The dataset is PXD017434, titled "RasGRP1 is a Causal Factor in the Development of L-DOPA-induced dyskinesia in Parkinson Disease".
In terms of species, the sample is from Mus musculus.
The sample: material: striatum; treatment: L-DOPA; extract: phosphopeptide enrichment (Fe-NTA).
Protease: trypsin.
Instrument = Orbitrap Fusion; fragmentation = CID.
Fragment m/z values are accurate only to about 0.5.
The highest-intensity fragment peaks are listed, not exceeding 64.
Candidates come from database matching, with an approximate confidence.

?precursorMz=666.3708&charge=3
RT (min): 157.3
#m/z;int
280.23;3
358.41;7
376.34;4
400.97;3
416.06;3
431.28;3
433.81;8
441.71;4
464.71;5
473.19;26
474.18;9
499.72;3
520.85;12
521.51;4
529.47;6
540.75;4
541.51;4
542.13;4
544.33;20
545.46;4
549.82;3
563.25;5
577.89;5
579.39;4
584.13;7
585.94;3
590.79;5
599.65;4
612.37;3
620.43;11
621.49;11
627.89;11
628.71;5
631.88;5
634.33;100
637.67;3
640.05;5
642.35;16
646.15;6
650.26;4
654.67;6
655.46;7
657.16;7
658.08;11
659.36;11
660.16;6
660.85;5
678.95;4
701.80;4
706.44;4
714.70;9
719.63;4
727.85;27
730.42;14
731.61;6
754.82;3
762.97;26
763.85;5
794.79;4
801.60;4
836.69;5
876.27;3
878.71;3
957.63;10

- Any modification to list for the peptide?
  Yes, it carries a TMT 6/10/11-plex tag on the N-terminus, phosphorylation on S3 and a TMT 6/10/11-plex tag on K14.

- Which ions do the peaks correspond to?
  y1 (376.34), y2 (473.19), y2 13C (474.18), b6 2+ (520.85), y3 (544.33), y3 13C (545.46), y4-NH3 (642.35), y4 (659.36), b11 2+ (727.85), y5 (730.42), y5 13C (731.61), b12 2+ (762.97), y8 (957.63)

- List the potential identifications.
  [TMT6plex]-RFS[Phospho]LNLGGIADAPK[TMT6plex] 0.99